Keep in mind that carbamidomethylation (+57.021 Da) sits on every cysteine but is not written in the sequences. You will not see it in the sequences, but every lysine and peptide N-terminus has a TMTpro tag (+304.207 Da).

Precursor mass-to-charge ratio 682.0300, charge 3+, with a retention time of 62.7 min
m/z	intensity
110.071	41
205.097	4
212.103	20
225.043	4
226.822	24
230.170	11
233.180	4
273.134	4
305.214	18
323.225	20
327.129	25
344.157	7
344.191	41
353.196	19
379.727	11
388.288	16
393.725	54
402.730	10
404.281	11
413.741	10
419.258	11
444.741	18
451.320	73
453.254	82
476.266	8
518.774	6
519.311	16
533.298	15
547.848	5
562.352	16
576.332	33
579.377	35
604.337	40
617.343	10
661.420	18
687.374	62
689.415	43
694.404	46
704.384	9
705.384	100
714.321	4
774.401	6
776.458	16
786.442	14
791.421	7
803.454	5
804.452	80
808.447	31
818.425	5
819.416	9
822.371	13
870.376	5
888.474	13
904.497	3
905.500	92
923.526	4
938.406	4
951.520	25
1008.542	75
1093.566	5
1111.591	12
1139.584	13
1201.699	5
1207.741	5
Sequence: NGGATVFGMPNDQK - 99%
Modified residues: only the fixed ones; Formula: C76[13C]14H144N20[15N]4O27S; Calculated mass: 2043.0705 Da; Cleavages seen: 12 of 13; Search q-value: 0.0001; Source protein: 2-methylcitrate dehydratase (Bd2500, Q6MKA6); Order not fixed by the main ion series: none
Peak labels: 205.097 is FG internal, 212.103 is PN internal, 305.214 is whole tag, 327.129 is PND internal, 419.258 is b1, 444.741 is y5-NH3^2+, 451.320 is y1, 453.254 is y5^2+, 518.774 is y6^2+, 533.298 is b3, 562.352 is y2-NH3, 579.377 is y2, 604.337 is b4, 687.374 is b5-H2O, 694.404 is y3, 705.384 is b5, 776.458 is a6, 786.442 is b6-H2O, 791.421 is y4-NH3, 804.452 is b6, 808.447 is y4, 888.474 is y5-NH3, 905.500 is y5, 923.526 is a7, 951.520 is b7, 1008.542 is b8, 1093.566 is y7, 1111.591 is a9, 1139.584 is b9

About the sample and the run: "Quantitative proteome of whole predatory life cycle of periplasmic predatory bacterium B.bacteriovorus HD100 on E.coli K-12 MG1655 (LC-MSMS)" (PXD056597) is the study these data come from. Sample: Bdellovibrio bacteriovorus HD100. Conditions of this sample: strain: HD100 and K-12 MG1655; material: cell pellet; genotype: wild type; medium: Ca/HEPES buffer. Digestion of the proteins employed trypsin. Instrument: Orbitrap Fusion Lumos.